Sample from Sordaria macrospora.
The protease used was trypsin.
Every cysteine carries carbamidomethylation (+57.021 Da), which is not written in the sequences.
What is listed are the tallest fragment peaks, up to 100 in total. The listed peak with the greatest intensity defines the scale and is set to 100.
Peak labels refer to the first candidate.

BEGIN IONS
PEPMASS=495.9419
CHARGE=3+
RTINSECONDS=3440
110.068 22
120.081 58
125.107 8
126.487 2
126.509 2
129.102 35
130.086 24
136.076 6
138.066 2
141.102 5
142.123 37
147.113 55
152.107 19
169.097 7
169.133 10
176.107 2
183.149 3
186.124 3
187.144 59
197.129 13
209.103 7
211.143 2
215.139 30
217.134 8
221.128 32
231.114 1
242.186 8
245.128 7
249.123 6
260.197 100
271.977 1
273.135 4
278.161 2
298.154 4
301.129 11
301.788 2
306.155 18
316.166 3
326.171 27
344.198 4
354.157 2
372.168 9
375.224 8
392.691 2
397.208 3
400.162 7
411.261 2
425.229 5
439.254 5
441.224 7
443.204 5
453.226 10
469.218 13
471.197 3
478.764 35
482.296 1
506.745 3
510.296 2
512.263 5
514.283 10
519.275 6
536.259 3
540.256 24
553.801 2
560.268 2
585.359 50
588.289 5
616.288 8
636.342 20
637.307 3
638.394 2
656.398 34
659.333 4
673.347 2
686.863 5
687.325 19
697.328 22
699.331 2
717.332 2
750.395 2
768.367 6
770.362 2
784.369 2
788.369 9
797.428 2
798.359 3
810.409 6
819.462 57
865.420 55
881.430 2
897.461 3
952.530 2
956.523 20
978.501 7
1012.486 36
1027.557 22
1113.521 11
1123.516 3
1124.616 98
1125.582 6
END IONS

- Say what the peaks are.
  y2 260.197
y10 1124.616
a2 187.144
imm(F) 120.081
y7 819.462
y1 147.113
y5 585.359
y1-H2O 129.102
y8^2 478.764
y6 656.398
internal-TF-CO 221.128
b2 215.139
internal-PID 326.171
y1-NH3 130.086
internal-PAHYA 540.256
y9 1027.557
y11^2 636.342
y8 956.523
internal-PAH 306.155
b2-H2O 197.129
internal-PAHY 469.218
internal-HY 301.129
internal-FPAH 453.226
y9^2 514.283
internal-AHY 372.168
y3 375.224
internal-FP-CO 217.134
y2-H2O 242.186
internal-FP 245.128
internal-AH 209.103
internal-PA 169.097
internal-TF 249.123
imm(Y) 136.076
internal-PA-CO 141.102
y12^2 686.863
internal-AHYA 443.204
internal-PIDI 439.254
b3-H2O 344.198
internal-HY-CO 273.135
internal-APID 397.208
internal-FPA 316.166
internal-PI-CO 183.149
internal-PAHYAP 637.307
y10-H2O^2 553.801
internal-PI 211.143
y6-H2O 638.394
internal-TF-H2O 231.114

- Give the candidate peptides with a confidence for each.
  1. LTFPAHYAPIDIK	0.99

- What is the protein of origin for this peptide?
  Pyrroloquinoline quinone-dependent pyranose dehydrogenase beta-propeller domain-containing protein (SMACR_09305, A0A8S8ZWW0), residues 329 to 341.

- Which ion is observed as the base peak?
  mz=260.197; ion=y2; description=the last 2 residues (IK), charge 1+

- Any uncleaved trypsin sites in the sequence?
  Count: 0.

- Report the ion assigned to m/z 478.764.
  The ion y8^2 gives the peak at m/z 478.764; it corresponds to the last 8 residues (HYAPIDIK), charge 2+.